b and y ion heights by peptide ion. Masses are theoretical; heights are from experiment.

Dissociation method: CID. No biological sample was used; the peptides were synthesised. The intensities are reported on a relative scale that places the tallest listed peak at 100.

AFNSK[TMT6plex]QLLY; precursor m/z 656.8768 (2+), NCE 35
BEGIN PEAKS
    295.165 / 5 (y2)
    333.156 / 1 (b3)
    408.249 / 3 (y3)
    453.256 / 2 (b6++)
    509.798 / 16 (b7++)
    536.308 / 5 (y4)
    547.824 / 5 (y7++)
    566.340 / 100 (b8++)
    621.358 / 4 (y8++)
    777.446 / 7 (b5)
    893.566 / 2 (y5)
    905.504 / 6 (b6)
    980.598 / 2 (y6)
    1018.588 / 13 (b7)
END PEAKS

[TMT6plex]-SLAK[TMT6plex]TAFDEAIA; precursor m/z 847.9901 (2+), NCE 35
BEGIN PEAKS
    317.202 / 1 (b1)
    430.286 / 2 (b2)
    501.323 / 2 (b3)
    515.837 / 4 (b6++)
    589.371 / 5 (b7++)
    646.884 / 56 (b8++)
    689.893 / 2 (y11++)
    711.406 / 39 (b9++)
    746.924 / 100 (b10++)
    803.466 / 79 (b11++)
    858.581 / 2 (b4)
    959.629 / 1 (b5)
    1030.666 / 1 (b6)
    1177.734 / 2 (b7)
    1194.657 / 1 (y9)
    1265.694 / 1 (y10)
END PEAKS

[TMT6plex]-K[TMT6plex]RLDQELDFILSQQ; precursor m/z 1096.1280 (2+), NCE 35
BEGIN PEAKS
    362.167 / 1 (y3)
    475.251 / 2 (y4)
    587.428 / 4 (b1)
    588.335 / 2 (y5)
    671.416 / 6 (b7++)
    728.930 / 100 (b8++)
    735.404 / 3 (y6)
    743.529 / 3 (b2)
    802.918 / 34 (y13++)
    850.430 / 6 (y7)
    856.613 / 2 (b3)
    859.006 / 45 (b10++)
    915.548 / 42 (b11++)
    959.064 / 16 (b12++)
    963.515 / 2 (y8)
    971.640 / 62 (b4)
    1023.093 / 53 (b13++)
    1099.699 / 1 (b5)
    1220.616 / 4 (y10)
    1228.741 / 6 (b6)
    1341.825 / 5 (b7)
    1456.852 / 28 (b8)
    1603.921 / 3 (b9)
    1604.828 / 4 (y13)
    1717.005 / 4 (b10)
    1830.089 / 3 (b11)
END PEAKS

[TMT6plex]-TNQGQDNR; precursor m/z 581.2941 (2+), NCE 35
BEGIN PEAKS
    175.119 / 2 (y1)
    289.162 / 81 (y2)
    331.218 / 3 (b1)
    445.261 / 5 (b2)
    573.319 / 29 (b3)
    589.269 / 3 (y5)
    717.327 / 3 (y6)
    758.399 / 7 (b5)
    831.370 / 4 (y7)
    873.426 / 100 (b6)
    987.469 / 5 (b7)
END PEAKS

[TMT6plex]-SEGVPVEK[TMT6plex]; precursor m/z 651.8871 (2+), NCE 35
BEGIN PEAKS
    317.202 / 5 (b1)
    376.276 / 17 (y1)
    446.245 / 14 (b2)
    503.266 / 24 (b3)
    505.318 / 10 (y2)
    602.335 / 63 (b4)
    604.387 / 4 (y3)
    699.387 / 2 (b5)
    701.440 / 100 (y4)
    798.456 / 6 (b6)
    800.508 / 4 (y5)
    857.529 / 18 (y6)
    927.498 / 11 (b7)
    986.572 / 5 (y7)
END PEAKS

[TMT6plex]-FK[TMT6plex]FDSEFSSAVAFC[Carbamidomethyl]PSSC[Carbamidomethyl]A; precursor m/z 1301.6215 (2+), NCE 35
BEGIN PEAKS
    377.239 / 2 (b1)
    521.202 / 70 (y5)
    681.233 / 63 (y6)
    734.497 / 8 (b2)
    767.403 / 10 (b9++)
    802.922 / 41 (b10++)
    828.302 / 12 (y7)
    852.456 / 67 (b11++)
    881.565 / 7 (b3)
    887.974 / 80 (b12++)
    899.339 / 23 (y8)
    961.509 / 42 (b13++)
    996.592 / 88 (b4)
    998.407 / 14 (y9)
    1041.524 / 55 (b14++)
    1069.444 / 9 (y10)
    1083.624 / 13 (b5)
    1090.050 / 3 (b15++)
    1113.506 / 3 (y18++)
    1133.566 / 17 (b16++)
    1156.476 / 4 (y11)
    1177.082 / 5 (b17++)
    1212.667 / 26 (b6)
    1243.508 / 6 (y12)
    1257.098 / 19 (b18++)
    1359.735 / 17 (b7)
    1390.577 / 1 (y13)
    1446.767 / 12 (b8)
    1533.799 / 12 (b9)
    1604.836 / 36 (b10)
    1606.651 / 12 (y15)
    1703.905 / 100 (b11)
    1774.942 / 49 (b12)
    1922.010 / 78 (b13)
END PEAKS

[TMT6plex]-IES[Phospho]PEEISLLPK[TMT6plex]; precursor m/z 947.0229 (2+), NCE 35
BEGIN PEAKS
    343.254 / 8 (b1)
    376.276 / 16 (y1)
    472.297 / 16 (b2)
    473.328 / 100 (y2)
    586.413 / 20 (y3)
    627.879 / 1 (y9++)
    639.295 / 2 (b3)
    699.497 / 9 (y4)
    711.378 / 2 (y10++)
    736.348 / 2 (b4)
    775.899 / 2 (y11++)
    786.529 / 26 (y5)
    865.391 / 12 (b5)
    899.613 / 39 (y6)
    994.433 / 14 (b6)
    1028.655 / 10 (y7)
    1107.517 / 18 (b7)
    1157.698 / 2 (y8)
    1194.549 / 1 (b8)
    1254.751 / 76 (y9)
    1307.633 / 6 (b9)
    1420.717 / 37 (b10)
    1421.749 / 25 (y10)
    1517.770 / 2 (b11)
    1550.792 / 2 (y11)
END PEAKS

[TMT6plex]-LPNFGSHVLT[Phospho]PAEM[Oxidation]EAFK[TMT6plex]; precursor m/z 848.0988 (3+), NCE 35
BEGIN PEAKS
    297.694 / 3 (y3++)
    343.254 / 19 (b1)
    376.276 / 41 (y1)
    435.733 / 1 (y5++)
    440.307 / 3 (b2)
    491.769 / 77 (b7++)
    500.255 / 3 (y6++)
    523.344 / 32 (y2)
    535.773 / 14 (y7++)
    541.303 / 77 (b8++)
    554.350 / 6 (b3)
    584.299 / 70 (y8++)
    594.381 / 25 (y3)
    597.845 / 39 (b9++)
    674.807 / 9 (y9++)
    688.352 / 7 (b10++)
    701.418 / 17 (b4)
    723.424 / 37 (y4)
    731.349 / 11 (y10++)
    736.879 / 9 (b11++)
    758.440 / 21 (b5)
    772.397 / 28 (b12++)
    780.883 / 12 (y11++)
    836.919 / 14 (b13++)
    870.459 / 24 (y5)
    892.928 / 5 (y13++)
    910.436 / 17 (b14++)
    921.439 / 3 (y14++)
    974.958 / 19 (b15++)
    982.531 / 28 (b7)
    994.973 / 4 (y15++)
    999.502 / 18 (y6)
    1010.476 / 25 (b16++)
    1051.995 / 17 (y16++)
    1070.539 / 11 (y7)
    1081.599 / 23 (b8)
    1084.010 / 19 (b17++)
    1100.521 / 16 (y17++)
    1167.592 / 100 (y8)
    1194.683 / 26 (b9)
    1348.606 / 6 (y9)
    1461.690 / 8 (y10)
    1472.750 / 8 (b11)
END PEAKS

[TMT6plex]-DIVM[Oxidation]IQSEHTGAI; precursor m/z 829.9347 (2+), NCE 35
BEGIN PEAKS
    345.197 / 14 (b1)
    458.281 / 6 (b2)
    498.267 / 11 (y5)
    557.350 / 8 (b3)
    601.298 / 3 (y11++)
    627.310 / 6 (y6)
    649.834 / 39 (b9++)
    657.840 / 22 (y12++)
    700.358 / 50 (b10++)
    704.385 / 8 (b4)
    714.342 / 14 (y7)
    728.869 / 36 (b11++)
    764.387 / 100 (b12++)
    817.469 / 11 (b5)
    842.400 / 3 (y8)
    945.528 / 14 (b6)
    955.484 / 6 (y9)
    1032.560 / 6 (b7)
    1102.520 / 6 (y10)
    1161.602 / 22 (b8)
    1201.588 / 3 (y11)
    1298.661 / 6 (b9)
    1314.672 / 6 (y12)
END PEAKS

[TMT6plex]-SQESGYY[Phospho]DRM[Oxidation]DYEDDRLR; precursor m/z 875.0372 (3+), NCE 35
BEGIN PEAKS
    280.169 / 2 (y4++)
    288.203 / 4 (y2)
    317.202 / 3 (b1)
    402.204 / 8 (y6++)
    444.304 / 17 (y3)
    445.261 / 9 (b2)
    483.736 / 5 (y7++)
    541.249 / 28 (y8++)
    559.331 / 30 (y4)
    574.303 / 13 (b3)
    614.767 / 4 (y9++)
    661.335 / 10 (b4)
    674.358 / 23 (y5)
    692.817 / 32 (y10++)
    698.293 / 5 (b9++)
    718.357 / 2 (b5)
    750.331 / 3 (y11++)
    771.810 / 2 (b10++)
    803.401 / 16 (y6)
    829.324 / 63 (b11++)
    881.420 / 2 (b6)
    910.855 / 2 (b12++)
    953.377 / 1 (y13++)
    966.464 / 23 (y7)
    975.377 / 9 (b13++)
    1025.404 / 9 (y15++)
    1032.890 / 100 (b14++)
    1081.491 / 9 (y8)
    1089.925 / 6 (y16++)
    1090.404 / 40 (b15++)
    1124.450 / 4 (b7)
    1153.955 / 6 (y17++)
    1168.454 / 3 (b16++)
    1224.996 / 3 (b17++)
    1239.477 / 27 (b8)
END PEAKS

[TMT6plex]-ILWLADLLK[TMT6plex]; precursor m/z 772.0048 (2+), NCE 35
BEGIN PEAKS
    343.254 / 41 (b1)
    359.239 / 6 (y4++)
    376.276 / 84 (y1)
    456.338 / 55 (b2)
    489.360 / 41 (y2)
    544.339 / 8 (y7++)
    600.881 / 10 (y8++)
    602.444 / 94 (y3)
    642.418 / 78 (b3)
    717.471 / 41 (y4)
    755.502 / 88 (b4)
    788.508 / 59 (y5)
    826.539 / 33 (b5)
    901.592 / 59 (y6)
    941.566 / 100 (b6)
    1054.650 / 35 (b7)
    1087.671 / 59 (y7)
    1167.734 / 27 (b8)
    1200.755 / 55 (y8)
END PEAKS

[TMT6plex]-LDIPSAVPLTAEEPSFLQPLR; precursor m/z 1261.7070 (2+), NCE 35
BEGIN PEAKS
    385.256 / 1 (y3)
    458.281 / 53 (b2)
    513.314 / 1 (y4)
    571.365 / 33 (b3)
    668.418 / 2 (b4)
    755.450 / 6 (b5)
    773.467 / 2 (y6)
    799.433 / 9 (y14++)
    826.487 / 27 (b6)
    925.556 / 48 (b7)
    957.552 / 30 (y8)
    1086.594 / 10 (y9)
    1135.692 / 3 (b9)
    1215.637 / 4 (y10)
    1236.740 / 2 (b10)
    1286.674 / 5 (y11)
    1307.777 / 1 (b11)
    1387.722 / 5 (y12)
    1436.820 / 7 (b12)
    1500.806 / 2 (y13)
    1565.862 / 14 (b13)
    1597.858 / 100 (y14)
    1696.927 / 14 (y15)
    1767.964 / 4 (y16)
    1854.996 / 4 (y17)
    1952.049 / 61 (y18)
END PEAKS

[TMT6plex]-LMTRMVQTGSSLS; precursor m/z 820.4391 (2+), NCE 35
BEGIN PEAKS
    343.254 / 5 (b1)
    393.198 / 8 (y4)
    450.219 / 8 (y5)
    474.295 / 5 (b2)
    481.280 / 2 (b6++)
    533.271 / 2 (y10++)
    545.309 / 8 (b7++)
    551.267 / 2 (y6)
    575.342 / 3 (b3)
    595.833 / 7 (b8++)
    624.344 / 70 (b9++)
    667.860 / 39 (b10++)
    679.326 / 3 (y7)
    711.376 / 100 (b11++)
    731.444 / 6 (b4)
    767.918 / 48 (b12++)
    778.394 / 1 (y8)
    862.484 / 3 (b5)
    961.552 / 13 (b6)
    1065.536 / 3 (y10)
    1089.611 / 14 (b7)
    1166.583 / 6 (y11)
    1190.659 / 7 (b8)
    1247.680 / 15 (b9)
    1297.624 / 12 (y12)
    1334.712 / 3 (b10)
    1421.744 / 5 (b11)
END PEAKS

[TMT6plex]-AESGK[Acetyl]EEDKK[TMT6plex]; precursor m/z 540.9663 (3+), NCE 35
BEGIN PEAKS
    188.642 / 1 (y1++)
    252.689 / 24 (y2++)
    301.207 / 11 (b1)
    310.202 / 20 (y3++)
    372.708 / 11 (b5++)
    374.724 / 12 (y4++)
    376.276 / 100 (y1)
    430.250 / 28 (b2)
    437.229 / 3 (b6++)
    439.245 / 11 (y5++)
    501.751 / 11 (b7++)
    504.371 / 40 (y2)
    517.282 / 12 (b3)
    524.298 / 23 (y6++)
    552.809 / 5 (y7++)
    559.264 / 5 (b8++)
    574.303 / 15 (b4)
    596.325 / 23 (y8++)
    619.398 / 36 (y3)
    623.312 / 6 (b9++)
    660.846 / 4 (y9++)
    744.409 / 38 (b5)
    748.440 / 19 (y4)
    873.452 / 30 (b6)
    877.483 / 12 (y5)
    1002.494 / 15 (b7)
    1117.521 / 25 (b8)
END PEAKS